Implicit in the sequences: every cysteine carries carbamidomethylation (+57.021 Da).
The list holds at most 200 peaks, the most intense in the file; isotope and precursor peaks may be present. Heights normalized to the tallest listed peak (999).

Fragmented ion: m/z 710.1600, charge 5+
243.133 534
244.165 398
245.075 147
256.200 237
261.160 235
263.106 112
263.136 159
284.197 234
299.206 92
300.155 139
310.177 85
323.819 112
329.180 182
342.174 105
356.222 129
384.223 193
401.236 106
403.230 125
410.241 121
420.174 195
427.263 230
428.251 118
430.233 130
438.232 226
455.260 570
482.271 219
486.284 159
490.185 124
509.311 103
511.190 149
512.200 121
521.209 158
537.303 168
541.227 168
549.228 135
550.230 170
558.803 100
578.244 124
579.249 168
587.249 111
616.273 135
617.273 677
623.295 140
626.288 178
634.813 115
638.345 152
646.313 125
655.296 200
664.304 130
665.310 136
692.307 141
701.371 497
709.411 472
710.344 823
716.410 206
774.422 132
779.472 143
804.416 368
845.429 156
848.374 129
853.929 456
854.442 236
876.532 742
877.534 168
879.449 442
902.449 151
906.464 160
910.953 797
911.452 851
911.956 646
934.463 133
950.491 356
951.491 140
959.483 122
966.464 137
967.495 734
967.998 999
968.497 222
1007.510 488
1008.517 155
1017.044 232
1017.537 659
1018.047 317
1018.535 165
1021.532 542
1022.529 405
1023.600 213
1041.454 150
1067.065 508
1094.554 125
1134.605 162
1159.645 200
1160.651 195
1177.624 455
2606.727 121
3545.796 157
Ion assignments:
- 244.165: y2 +PK
- 482.271: y4 +TH
- 779.472: y7 +ALL
- 876.532: y8 +P
- 1023.600: y9 +F
- 716.410: y13++
- 853.929: y15++ +CD
- 910.953: y16++ +N
- 967.495: y17++ +L
- 1017.044: y18++ +V
- 342.174: b4
- 455.260: b5 +I
- 845.429: y15-NH3++
- 902.449: y16-NH3++
- 438.232: b5-NH3
- 537.303: b6-NH3
- 638.345: b7-NH3
- 427.263: a5
- 300.155: internal DAL
- 329.180: internal TQV
- 384.223: internal VGNI
- 428.251: internal NIVT
- 877.534: y8 isotope
- 911.452: y16++ isotope
- 911.956: y16++ 2nd isotope
- 967.998: y17++ isotope
- 968.497: y17++ 2nd isotope
Call: AVGNIVTGTDEQ(deam)TQVVLNCDALSHFPALLTHPK
Estimated probability: 25%
Next best: AVGNIVTGTDEQTQ(deam)VVLNCDALSHFPALLTHPK 25%; AVGNIVTGTDEQTQVVLNCDALSHFPALLTHPK with an M+1 precursor 20%; AVGNIVTGTDEQTQVVLN(deam)CDALSHFPALLTHPK 15%
Protein's organism: Homo sapiens

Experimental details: Species sampled: Homo sapiens. Experimental condition: material: cultured cells; medium: RPMI 1640 with 10% fetal calf serum. The proteins underwent trypsin digestion. Fragmentation method: HCD.